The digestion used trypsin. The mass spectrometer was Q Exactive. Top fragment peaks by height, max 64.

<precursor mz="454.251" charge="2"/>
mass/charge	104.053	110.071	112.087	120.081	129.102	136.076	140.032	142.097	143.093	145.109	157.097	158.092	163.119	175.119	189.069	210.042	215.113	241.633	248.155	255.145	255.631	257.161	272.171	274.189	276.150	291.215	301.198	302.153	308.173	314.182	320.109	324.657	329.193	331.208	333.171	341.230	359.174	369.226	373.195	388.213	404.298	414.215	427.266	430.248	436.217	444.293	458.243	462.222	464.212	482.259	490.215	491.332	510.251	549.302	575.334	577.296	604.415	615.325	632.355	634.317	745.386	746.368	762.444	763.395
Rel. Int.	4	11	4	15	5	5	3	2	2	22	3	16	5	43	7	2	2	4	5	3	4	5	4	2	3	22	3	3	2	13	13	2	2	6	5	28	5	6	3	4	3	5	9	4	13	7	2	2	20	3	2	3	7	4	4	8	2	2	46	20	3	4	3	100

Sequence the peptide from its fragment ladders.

Neutral precursor mass: 906.487 Da, from m/z 454.251 at charge 2+.

Series: y; read from: C-terminus; start: water plus a proton (19.018):
y1 175.119: +156.101 = R
y2 274.189: +99.070 = V
y3 331.208: +57.019 = G
y4 444.293: +113.085 = L/I
y5 575.334: +131.041 = M
y6 632.355: +57.021 = G
Subtracting the last y ion from MH+: 275.14 = M with the terminal +144.10

b series, read from the N-terminus, beginning at a proton (1.007):
b1 276.150: +275.143 = M with the terminal +144.10
b2 333.171: +57.021 = G
b3 464.212: +131.041 = M
b4 577.296: +113.084 = L/I
b5 634.317: +57.021 = G
From the last b ion up to MH+ less water: 255.17 = a gap that could be R + V

So the match is (+144.10)-MGMLGVR, and its mass works out to 906.490 Da. The steps do not tell L from I, so the letters chosen there are not shown by the ladders.

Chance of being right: 99%
Labelled peaks: y1 +R = 175.119, y2 +V = 274.189, y3 +G = 331.208, y4 +L = 444.293, y5 +M = 575.334, y6 +G = 632.355, b1 +(+144.10)-M = 276.150, b2 +G = 333.171, b3 +M = 464.212, b4 +L = 577.296, b5 +G = 634.317, y1-NH3 = 158.092, y2-NH3 = 257.161, y3-NH3 = 314.182, y4-NH3 = 427.266, y6-NH3 = 615.325, a1 = 248.155, a3 = 436.217, a4 = 549.302, int(GV-CO) = 129.102, int(GV) = 157.097, int(GM) = 189.069, int(GML) = 302.153, int(GMLG) = 359.174, immonium M = 104.053, immonium R-NH3 = 112.087, tag ion = 145.109